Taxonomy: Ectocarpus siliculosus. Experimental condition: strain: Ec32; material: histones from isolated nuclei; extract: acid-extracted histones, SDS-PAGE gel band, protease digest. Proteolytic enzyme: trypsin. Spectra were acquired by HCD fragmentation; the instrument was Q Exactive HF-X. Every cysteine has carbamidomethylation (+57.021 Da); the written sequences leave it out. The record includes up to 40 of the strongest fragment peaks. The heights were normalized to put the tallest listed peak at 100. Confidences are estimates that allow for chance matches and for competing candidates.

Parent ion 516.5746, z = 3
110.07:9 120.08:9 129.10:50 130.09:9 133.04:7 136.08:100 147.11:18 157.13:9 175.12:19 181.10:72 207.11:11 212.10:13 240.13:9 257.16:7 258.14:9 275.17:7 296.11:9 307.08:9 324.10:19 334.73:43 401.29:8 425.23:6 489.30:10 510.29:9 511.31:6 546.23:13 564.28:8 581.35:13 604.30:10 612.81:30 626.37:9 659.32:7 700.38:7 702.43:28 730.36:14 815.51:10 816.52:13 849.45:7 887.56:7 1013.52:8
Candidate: YCPNCNIHTLQK
Estimated probability: 99%
Alternative assignments: -
Molecular formula: C65H102N20O20S2
Error: -0.1 ppm
Explained intensity: 48%
Cleavages seen: 7 of 11
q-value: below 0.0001
Labelled peaks: 110.07 imm H, 129.10 y1-H2O, 130.09 y1-NH3, 133.04 imm C(cam), 136.08 imm Y, 147.11 y1, 257.16 y2-H2O, 258.14 y2-NH3, 275.17 y2, 296.11 a2, 324.10 b2, 489.30 y4, 564.28 y9^2+, 604.30 y10-NH3^2+, 612.81 y10^2+, 626.37 y5, 1013.52 y8
Probably mixed in: KEQCLALGTQLRK, charge 3, m/z 515.62; its peaks: 546.23 b4, 659.32 b5, 702.43 y6, 730.36 b6, 815.51 y7